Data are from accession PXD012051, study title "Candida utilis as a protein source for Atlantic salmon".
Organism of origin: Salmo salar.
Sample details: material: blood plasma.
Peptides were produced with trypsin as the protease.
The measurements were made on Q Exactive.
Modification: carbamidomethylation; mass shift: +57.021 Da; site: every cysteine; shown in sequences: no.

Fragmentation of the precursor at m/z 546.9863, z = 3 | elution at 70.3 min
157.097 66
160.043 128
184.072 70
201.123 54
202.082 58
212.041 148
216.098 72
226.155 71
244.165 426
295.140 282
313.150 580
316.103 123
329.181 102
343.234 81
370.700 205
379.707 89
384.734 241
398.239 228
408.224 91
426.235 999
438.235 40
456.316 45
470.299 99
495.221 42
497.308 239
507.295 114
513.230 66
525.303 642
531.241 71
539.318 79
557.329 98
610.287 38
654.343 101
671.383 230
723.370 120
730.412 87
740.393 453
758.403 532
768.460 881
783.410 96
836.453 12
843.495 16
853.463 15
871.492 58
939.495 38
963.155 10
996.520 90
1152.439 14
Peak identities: 244.165 [y(2)], 343.234 [y(3)], 456.316 [y(4)], 768.460 [y(7)], 384.734 [y(7) 2+], 470.299 [b(4)], 557.329 [b(5)], 758.403 [b(7)], 379.707 [b(7) 2+], 871.492 [b(8)], 226.155 [y(2)-H2O], 539.318 [b(5)-H2O], 654.343 [b(6)-NH3], 740.393 [b(7)-H2O], 370.700 [b(7)-H2O 2+], 730.412 [a(7)], 843.495 [a(8)], 184.072 [internal SN-H2O], 201.123 [internal LS], 202.082 [internal SN], 216.098 [internal SQ], 295.140 [internal PSQ-H2O], 313.150 [internal PSQ], 329.181 [internal SQL], 426.235 [internal IPSQ], 525.303 [internal PSQLV]
Putative IDs: {"KVELSNSIPSQLVPK": "99%"}
Molecular formula: C73H127N19O23
Theoretical neutral mass: 1637.9352 Da
Mass error: +1.1 ppm
Intensity explained: 76%
Cleavages seen: 7 of 14
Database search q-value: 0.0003
Protein match: Complement C5 isoform X1 (c5, A0A1S3PRG9)
Protein's organism: Salmo salar
Measured neutral mass: 1637.937 Da